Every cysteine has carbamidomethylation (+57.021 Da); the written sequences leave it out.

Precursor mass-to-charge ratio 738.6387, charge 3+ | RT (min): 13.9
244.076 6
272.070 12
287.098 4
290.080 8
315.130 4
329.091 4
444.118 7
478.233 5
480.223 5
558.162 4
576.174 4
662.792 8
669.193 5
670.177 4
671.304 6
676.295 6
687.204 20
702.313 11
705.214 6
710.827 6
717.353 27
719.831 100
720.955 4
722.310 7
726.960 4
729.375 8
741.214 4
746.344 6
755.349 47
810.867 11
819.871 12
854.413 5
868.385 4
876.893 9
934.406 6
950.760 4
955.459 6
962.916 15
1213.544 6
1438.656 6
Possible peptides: {"ECGDNEAPQEETHPESGTAR": "99%"}
Molecular formula: C86H132N28O39S; Monoisotopic mass: 2212.8927 Da; Error: +0.7 ppm; Bonds covered: 11 of 19; Protein match: AP2 domain transcription factor AP2XI-2 (AP2XI2, A0A125YJB8); Position in protein: 974-993; Species: Toxoplasma gondii
Peak labels:
244.076 6 ?
272.070 12 b2-H2O
287.098 4 int. GDN
290.080 8 b2
315.130 4 int. NEA
329.091 4 b3-H2O
444.118 7 b4-H2O
478.233 5 y9^2+
480.223 5 ?
558.162 4 b5-H2O
576.174 4 b5
662.792 8 y12-NH3^2+
669.193 5 ?
670.177 4 ?
671.304 6 y12^2+
676.295 6 ?
687.204 20 b6-H2O
702.313 11 ?
705.214 6 b6
710.827 6 y13-H2O^2+
717.353 27 y7
719.831 100 y13^2+
720.955 4 ?
722.310 7 int. PQEETH
726.960 4 ?
729.375 8 ?
741.214 4 ?
746.344 6 y14-H2O^2+
755.349 47 y14^2+
810.867 11 y15-H2O^2+
819.871 12 y15^2+
854.413 5 y8
868.385 4 y16-NH3^2+
876.893 9 y16^2+
934.406 6 y17^2+
950.760 4 ?
955.459 6 y9
962.916 15 y18^2+
1213.544 6 y11
1438.656 6 y13

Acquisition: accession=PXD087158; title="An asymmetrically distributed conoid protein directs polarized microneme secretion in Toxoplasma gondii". Taxonomy: Toxoplasma gondii ME49. Biotinylated proteins enriched on streptavidin magnetic beads, separated by SDS-PAGE, in-gel reduced, alkylated and trypsin-digested; peptides analysed by LC-MS/MS on Orbitrap Astral and Orbitrap Eclipse. Experimental condition: extract: streptavidin enrichment of biotinylated proteins, in-gel tryptic digest. Peptides were produced with trypsin as the protease.